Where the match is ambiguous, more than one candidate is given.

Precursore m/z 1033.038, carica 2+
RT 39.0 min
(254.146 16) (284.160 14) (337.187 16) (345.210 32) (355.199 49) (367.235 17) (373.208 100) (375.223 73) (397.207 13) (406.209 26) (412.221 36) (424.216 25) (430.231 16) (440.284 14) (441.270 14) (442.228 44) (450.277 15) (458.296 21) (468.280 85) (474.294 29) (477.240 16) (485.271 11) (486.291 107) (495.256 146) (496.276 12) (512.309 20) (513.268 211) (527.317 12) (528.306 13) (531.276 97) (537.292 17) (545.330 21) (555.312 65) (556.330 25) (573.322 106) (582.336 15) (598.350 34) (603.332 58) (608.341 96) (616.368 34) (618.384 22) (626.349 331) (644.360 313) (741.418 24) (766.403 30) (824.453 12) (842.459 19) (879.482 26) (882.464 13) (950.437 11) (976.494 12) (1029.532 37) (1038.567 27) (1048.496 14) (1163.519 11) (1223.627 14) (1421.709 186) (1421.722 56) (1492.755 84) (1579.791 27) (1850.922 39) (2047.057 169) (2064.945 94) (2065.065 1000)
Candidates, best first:
* LTSALSAPTGEGTLYEVDLK | 0.99
Monoisotopic mass: 2064.0627 Da; Share of listed intensity explained: 64%; Backbone bonds with an ion: 14 of 19; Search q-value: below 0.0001; Residues the ladder does not order: G10-T13, D18-K20
Ions assigned: b3-H2O = 284.160 | a4 = 345.210 | b4-H2O = 355.199 | b4 = 373.208 | y3 = 375.223 | a5 = 458.296 | b5-H2O = 468.280 | y4 = 474.294 | b5 = 486.291 | a6 = 545.330 | b6-H2O = 555.312 | b6 = 573.322 | y5 = 603.332 | a7 = 616.368 | b7-H2O = 626.349 | b7 = 644.360 | b8 = 741.418 | y6 = 766.403 | b9-H2O = 824.453 | b9 = 842.459 | y7 = 879.482 | y17^2 = 882.464 | y19^2 = 976.494 | y11 = 1223.627 | y13 = 1421.722 | y14 = 1492.755 | y15 = 1579.791 | y18 = 1850.922 | p = 2065.065

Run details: The sample is from Caulobacter vibrioides NA1000. Conditions of this sample: strain: NA1000; material: whole cells. Protein cleavage by trypsin. Spectrometer: timsTOF Pro.